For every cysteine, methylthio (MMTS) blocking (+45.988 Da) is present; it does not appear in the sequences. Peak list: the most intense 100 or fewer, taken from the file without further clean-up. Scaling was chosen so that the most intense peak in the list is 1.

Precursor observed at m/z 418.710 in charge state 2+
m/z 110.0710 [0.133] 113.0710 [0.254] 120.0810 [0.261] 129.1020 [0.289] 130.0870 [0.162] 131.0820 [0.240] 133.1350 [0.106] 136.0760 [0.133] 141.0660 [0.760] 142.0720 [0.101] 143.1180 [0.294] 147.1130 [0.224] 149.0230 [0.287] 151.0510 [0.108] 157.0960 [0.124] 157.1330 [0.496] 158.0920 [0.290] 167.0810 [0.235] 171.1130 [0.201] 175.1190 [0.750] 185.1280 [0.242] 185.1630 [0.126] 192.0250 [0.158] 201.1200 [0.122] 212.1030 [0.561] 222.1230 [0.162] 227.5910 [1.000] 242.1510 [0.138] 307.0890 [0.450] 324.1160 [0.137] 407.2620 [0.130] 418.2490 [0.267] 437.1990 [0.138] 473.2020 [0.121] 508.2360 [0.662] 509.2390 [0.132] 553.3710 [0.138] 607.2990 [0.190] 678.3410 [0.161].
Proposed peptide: GTAVAICR (prob. 99%)
Modifications: only the fixed ones
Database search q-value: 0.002
Residues the ladder does not order: G1-T2
Annotation:
175.1190 → y1 +R
324.1160 → y2 +C
437.1990 → y3 +I
508.2360 → y4 +A
607.2990 → y5 +V
678.3410 → y6 +A
158.0920 → y1-17
307.0890 → y2-17
141.0660 → b2-18
212.1030 → b3-18
131.0820 → a2
143.1180 → int AV-28
157.1330 → int AI-28
171.1130 → int AV
185.1280 → int AI
242.1510 → int AVA
509.2390 → y4 iso1

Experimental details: Taxonomy: Homo sapiens. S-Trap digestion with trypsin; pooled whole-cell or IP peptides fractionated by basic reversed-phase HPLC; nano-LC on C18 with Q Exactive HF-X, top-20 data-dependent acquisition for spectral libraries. Sample conditions: strain: HEK293T; material: whole-cell lysate; extract: none (whole-cell digest); pool: Control-PEROXO and HA-PEROXO cells combined, high pH fractionated. Protease: trypsin. Data acquired on Q Exactive HF-X.